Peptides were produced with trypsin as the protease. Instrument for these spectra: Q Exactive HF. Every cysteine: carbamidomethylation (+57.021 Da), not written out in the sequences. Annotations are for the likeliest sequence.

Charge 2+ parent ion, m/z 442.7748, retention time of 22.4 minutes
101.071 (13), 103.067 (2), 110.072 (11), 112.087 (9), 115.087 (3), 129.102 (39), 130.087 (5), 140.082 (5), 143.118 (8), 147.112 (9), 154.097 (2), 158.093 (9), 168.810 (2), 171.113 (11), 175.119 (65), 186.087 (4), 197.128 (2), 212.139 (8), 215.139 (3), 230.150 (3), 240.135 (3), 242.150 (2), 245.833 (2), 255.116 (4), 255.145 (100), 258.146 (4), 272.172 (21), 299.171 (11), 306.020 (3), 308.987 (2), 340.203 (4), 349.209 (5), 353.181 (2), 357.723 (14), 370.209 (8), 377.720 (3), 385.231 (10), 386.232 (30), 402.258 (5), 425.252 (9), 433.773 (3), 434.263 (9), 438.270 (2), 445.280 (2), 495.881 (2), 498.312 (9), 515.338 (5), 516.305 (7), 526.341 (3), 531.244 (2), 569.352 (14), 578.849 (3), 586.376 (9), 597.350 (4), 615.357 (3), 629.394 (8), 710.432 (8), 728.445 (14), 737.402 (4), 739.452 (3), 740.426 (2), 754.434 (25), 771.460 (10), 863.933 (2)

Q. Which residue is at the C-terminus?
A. R = arginine.

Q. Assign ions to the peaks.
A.
* 175.119 = y1 +R
* 402.258 = y3 +AR
* 515.338 = y4 +I
* 586.376 = y5 +A
* 357.723 = y6++ +Q
* 771.460 = y7 +G
* 386.232 = y7++
* 171.113 = b2 +IG
* 299.171 = b3 +Q
* 370.209 = b4 +A
* 710.432 = b7 +IAR
* 158.093 = y1-NH3
* 385.231 = y3-NH3
* 498.312 = y4-NH3
* 569.352 = y5-NH3
* 349.209 = y6-NH3++
* 754.434 = y7-NH3
* 377.720 = y7-NH3++
* 353.181 = b4-NH3
* 143.118 = a2
* 433.773 = prec-H2O++
* 434.263 = prec-NH3++
* 186.087 = int(GQ)
* 101.071 = Q immonium
* 112.087 = R-NH3 immonium

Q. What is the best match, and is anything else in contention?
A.
#1 IGQAIARR: 0.90
#2 LGQAIARR: 0.05
I/L variants: identical fragment masses.

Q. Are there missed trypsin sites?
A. The sequence shows 1: after R7.

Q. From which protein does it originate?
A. Glyoxylate reductase/hydroxypyruvate reductase (GRHPR, Q9UBQ7), residues 164 to 171.

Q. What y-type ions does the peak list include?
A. y1, y3, y4, y5, y6 and y7.

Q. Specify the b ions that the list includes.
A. b2, b3, b4 and b7.